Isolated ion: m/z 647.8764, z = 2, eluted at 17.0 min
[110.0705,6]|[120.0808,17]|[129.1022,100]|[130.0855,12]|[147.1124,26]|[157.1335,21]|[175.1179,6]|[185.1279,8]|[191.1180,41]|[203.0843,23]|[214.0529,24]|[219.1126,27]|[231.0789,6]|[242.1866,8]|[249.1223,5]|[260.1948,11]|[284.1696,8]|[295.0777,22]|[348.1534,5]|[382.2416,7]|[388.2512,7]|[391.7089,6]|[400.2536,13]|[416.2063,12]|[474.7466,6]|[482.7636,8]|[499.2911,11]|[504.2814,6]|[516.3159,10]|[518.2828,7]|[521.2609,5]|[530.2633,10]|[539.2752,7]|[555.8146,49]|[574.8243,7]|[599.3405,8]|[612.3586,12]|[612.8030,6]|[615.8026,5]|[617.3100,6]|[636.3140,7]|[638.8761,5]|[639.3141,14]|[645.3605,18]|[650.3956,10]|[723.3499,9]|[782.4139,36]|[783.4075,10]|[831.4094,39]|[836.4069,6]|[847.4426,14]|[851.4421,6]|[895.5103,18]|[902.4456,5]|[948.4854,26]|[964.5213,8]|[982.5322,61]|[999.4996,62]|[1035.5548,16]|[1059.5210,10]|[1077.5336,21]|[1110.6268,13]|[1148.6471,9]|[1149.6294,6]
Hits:
1) ALKSLHEQGALK [firm, 99%]
PTMs: none | Precursor error: -1.7 ppm | Explained intensity: 51% | Neutral mass: 1293.738 Da
Peak labels:
mz,ion
147.1124,y1
260.1948,y2
388.2512,y4
516.3159,y5
645.3605,y6
782.4139,y7
391.7089,y7^2
895.5103,y8
982.5322,y9
1110.6268,y10
555.8146,y10^2
612.3586,y11^2
185.1279,b2
400.2536,b4
650.3956,b6
964.5213,b9
482.7636,b9^2
1035.5548,b10
518.2828,b10^2
1148.6471,b11
574.8243,b11^2
129.1022,y1-H2O
130.0855,y1-NH3
242.1866,y2-H2O
499.2911,y5-NH3
382.2416,b4-H2O
157.1335,a2
638.8761,precursor-H2O^2
110.0705,imm(H)

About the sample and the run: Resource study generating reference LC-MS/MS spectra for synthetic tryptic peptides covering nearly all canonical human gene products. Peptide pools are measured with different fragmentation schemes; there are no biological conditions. Recorded for this sample: run type: standard. The method of fragmentation was HCD. Sample: chemically synthesised peptides.